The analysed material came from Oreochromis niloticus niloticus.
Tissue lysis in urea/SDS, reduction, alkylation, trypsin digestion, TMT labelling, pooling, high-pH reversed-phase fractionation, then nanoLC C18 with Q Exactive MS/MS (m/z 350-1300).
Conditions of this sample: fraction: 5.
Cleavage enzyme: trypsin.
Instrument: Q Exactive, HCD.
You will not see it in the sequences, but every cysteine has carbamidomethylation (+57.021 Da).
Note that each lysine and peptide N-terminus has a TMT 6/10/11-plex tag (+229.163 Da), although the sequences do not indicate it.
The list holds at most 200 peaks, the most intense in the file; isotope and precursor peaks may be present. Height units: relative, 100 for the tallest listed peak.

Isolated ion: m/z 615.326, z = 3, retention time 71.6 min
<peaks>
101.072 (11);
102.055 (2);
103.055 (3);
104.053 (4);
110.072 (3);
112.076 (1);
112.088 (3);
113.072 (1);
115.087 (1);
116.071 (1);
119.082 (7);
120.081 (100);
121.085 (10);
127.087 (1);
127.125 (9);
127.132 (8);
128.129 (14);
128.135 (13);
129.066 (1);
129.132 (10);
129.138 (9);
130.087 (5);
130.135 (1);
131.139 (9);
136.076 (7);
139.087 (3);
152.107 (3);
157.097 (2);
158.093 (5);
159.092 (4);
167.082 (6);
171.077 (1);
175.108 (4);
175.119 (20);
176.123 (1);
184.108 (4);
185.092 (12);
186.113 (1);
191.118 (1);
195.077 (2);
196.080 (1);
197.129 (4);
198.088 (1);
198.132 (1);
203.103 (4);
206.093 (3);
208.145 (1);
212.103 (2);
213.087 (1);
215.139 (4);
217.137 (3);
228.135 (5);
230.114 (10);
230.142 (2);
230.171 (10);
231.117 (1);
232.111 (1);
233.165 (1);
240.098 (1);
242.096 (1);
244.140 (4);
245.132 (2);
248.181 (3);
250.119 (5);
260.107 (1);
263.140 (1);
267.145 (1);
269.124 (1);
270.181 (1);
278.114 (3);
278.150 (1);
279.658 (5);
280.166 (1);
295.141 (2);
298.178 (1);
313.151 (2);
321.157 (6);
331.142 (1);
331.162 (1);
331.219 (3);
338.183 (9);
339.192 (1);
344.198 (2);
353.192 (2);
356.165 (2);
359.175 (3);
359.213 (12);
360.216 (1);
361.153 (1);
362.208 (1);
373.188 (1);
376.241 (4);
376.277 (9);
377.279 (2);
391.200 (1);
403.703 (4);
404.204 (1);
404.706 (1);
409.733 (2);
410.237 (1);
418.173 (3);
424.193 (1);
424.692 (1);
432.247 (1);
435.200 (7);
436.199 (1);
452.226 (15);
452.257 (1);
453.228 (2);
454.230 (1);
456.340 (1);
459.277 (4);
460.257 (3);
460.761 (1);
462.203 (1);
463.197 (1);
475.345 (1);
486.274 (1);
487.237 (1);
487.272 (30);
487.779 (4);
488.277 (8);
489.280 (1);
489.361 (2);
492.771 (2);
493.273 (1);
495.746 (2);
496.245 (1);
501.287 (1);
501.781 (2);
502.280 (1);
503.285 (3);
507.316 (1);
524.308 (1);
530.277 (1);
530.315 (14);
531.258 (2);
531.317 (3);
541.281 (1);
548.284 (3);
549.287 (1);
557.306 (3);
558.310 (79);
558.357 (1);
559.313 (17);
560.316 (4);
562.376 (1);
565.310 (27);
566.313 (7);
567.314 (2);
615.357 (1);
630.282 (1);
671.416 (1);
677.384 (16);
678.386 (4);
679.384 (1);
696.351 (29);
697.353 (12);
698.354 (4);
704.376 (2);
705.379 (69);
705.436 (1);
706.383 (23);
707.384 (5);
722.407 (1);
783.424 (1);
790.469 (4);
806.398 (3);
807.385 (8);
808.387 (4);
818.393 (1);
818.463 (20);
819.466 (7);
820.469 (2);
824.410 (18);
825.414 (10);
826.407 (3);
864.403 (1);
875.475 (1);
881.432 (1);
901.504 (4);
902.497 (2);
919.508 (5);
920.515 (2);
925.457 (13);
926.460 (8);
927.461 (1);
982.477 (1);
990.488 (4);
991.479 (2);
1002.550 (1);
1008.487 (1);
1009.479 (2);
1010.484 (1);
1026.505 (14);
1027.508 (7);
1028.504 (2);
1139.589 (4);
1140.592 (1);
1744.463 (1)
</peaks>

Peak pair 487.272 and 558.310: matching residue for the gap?
Spacing 71.038 -> alanine (A), residue mass 71.037.

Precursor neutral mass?
1842.956 Da = 3 × (m/z − 1.00728).

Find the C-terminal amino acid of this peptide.
R, arginine.

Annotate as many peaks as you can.
m/z 101.072: imm Q
m/z 102.055: imm E
m/z 104.053: imm M
m/z 112.088: imm R-17
m/z 120.081: imm F
m/z 121.085: imm F 13C
m/z 127.125: reporter ion
m/z 127.132: reporter ion
m/z 128.129: reporter ion
m/z 128.135: reporter ion
m/z 129.132: reporter ion
m/z 129.138: reporter ion
m/z 130.135: reporter ion
m/z 131.139: reporter ion
m/z 136.076: imm Y
m/z 158.093: y1-17
m/z 175.108: int. TT-28
m/z 175.119: y1
m/z 176.123: y1 13C
m/z 185.092: int. TT-18
m/z 197.129: int. LT-18
m/z 198.132: int. LT-18 13C
m/z 203.103: int. TT
m/z 212.103: int. TQ-18
m/z 215.139: int. LT
m/z 217.137: int. ML-28
m/z 228.135: int. LN
m/z 230.114: int. TQ
m/z 230.171: cleaved tag
m/z 231.117: int. TQ 13C
m/z 232.111: int. QM-28
m/z 245.132: int. ML
m/z 250.119: int. NY-28
m/z 260.107: int. QM
m/z 278.114: int. NY
m/z 313.151: int. TTQ-18
m/z 321.157: y2-17
m/z 331.162: int. TTQ
m/z 331.219: a1
m/z 338.183: y2
m/z 344.198: int. FLT-18
m/z 359.175: int. MLN
m/z 359.213: b1
m/z 360.216: b1 13C
m/z 361.153: int. TQM
m/z 362.208: int. FLT
m/z 373.188: int. QML
m/z 391.200: int. LNY
m/z 435.200: y3-17
m/z 452.226: y3
m/z 453.228: y3 13C
m/z 454.230: y3 13C2
m/z 459.277: a2
m/z 460.257: int. QAFL
m/z 462.203: int. TTQM
m/z 487.237: int. QMLN
m/z 487.272: b2
m/z 488.277: b2 13C
m/z 489.280: b2 13C2
m/z 530.315: a3
m/z 531.317: a3 13C
m/z 541.281: b3-17
m/z 548.284: y4-17
m/z 549.287: y4-17 13C
m/z 558.310: b3
m/z 559.313: b3 13C
m/z 560.316: b3 13C2
m/z 565.310: y4
m/z 566.313: y4 13C
m/z 567.314: y4 13C2
m/z 677.384: a4
m/z 678.386: a4 13C
m/z 679.384: a4 13C2
m/z 696.351: y5
m/z 697.353: y5 13C
m/z 698.354: y5 13C2
m/z 705.379: b4
m/z 706.383: b4 13C
m/z 707.384: b4 13C2
m/z 790.469: a5
m/z 807.385: y6-17
m/z 808.387: y6-17 13C
m/z 818.463: b5
m/z 819.466: b5 13C
m/z 820.469: b5 13C2
m/z 824.410: y6
m/z 825.414: y6 13C
m/z 901.504: b6-18
m/z 919.508: b6
m/z 920.515: b6 13C
m/z 925.457: y7
m/z 926.460: y7 13C
m/z 927.461: y7 13C2
m/z 1002.550: b7-18
m/z 1008.487: y8-18
m/z 1009.479: y8-17
m/z 1010.484: y8-17 13C
m/z 1026.505: y8
m/z 1027.508: y8 13C
m/z 1028.504: y8 13C2
m/z 1139.589: y9
m/z 1140.592: y9 13C

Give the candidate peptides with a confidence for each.
EQAFLTTQMLNYR
Posterior probability: 99%

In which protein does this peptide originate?
Macrophage mannose receptor 1 (MRC1, I3JFJ1), residues 978 to 990.